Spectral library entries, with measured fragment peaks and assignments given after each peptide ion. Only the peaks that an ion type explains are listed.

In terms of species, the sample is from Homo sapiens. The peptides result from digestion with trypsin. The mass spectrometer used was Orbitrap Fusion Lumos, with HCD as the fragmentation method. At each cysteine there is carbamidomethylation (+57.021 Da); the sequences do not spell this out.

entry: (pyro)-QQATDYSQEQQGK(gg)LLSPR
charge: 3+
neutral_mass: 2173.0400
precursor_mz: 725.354
mz: [175.119,240.097,272.172,311.136,359.204,394.172,412.182,472.289,527.216,585.374,824.434,884.523]
rel_int: [29,100,80,63,82,36,38,55,26,74,32,80]
label: ["y1","b2","y2","b3","y3","b4-18","b4","y4","b5","y5","y13^2","y7"]
Chance of being right: 99%

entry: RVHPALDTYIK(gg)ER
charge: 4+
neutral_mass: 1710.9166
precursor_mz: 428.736
mz: [175.118,281.166,304.160,337.708,365.241,393.236,395.222,397.206,436.741,445.745,528.293,529.276,546.300,561.325,659.384,789.437,872.477,890.483]
rel_int: [28,34,28,24,8,54,81,16,53,41,8,9,100,14,44,18,22,15]
label: ["y1","b5^2","y2","b6^2","a3","b3","b7^2","int(PALD)","b8-18^2","b8^2","y3-18","y3-17","y3","b5","y4","b7","b8-18","b8"]
Chance of being right: 99%

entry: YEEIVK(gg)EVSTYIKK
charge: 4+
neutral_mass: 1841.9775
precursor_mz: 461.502
mz: [265.118,275.207,276.180,293.113,352.153,370.218,388.293,422.156,475.771,535.239,551.356,605.344,652.404,654.888,739.435,838.509,967.548]
rel_int: [100,47,24,91,21,18,47,73,22,27,47,28,36,27,78,32,20]
label: ["a2","y2","y4^2","b2","int(STY)","y6^2","y3","b3","y8-17^2","b4","y4","y9^2","y5","y10^2","y6","y7","y8"]
Chance of being right: 99%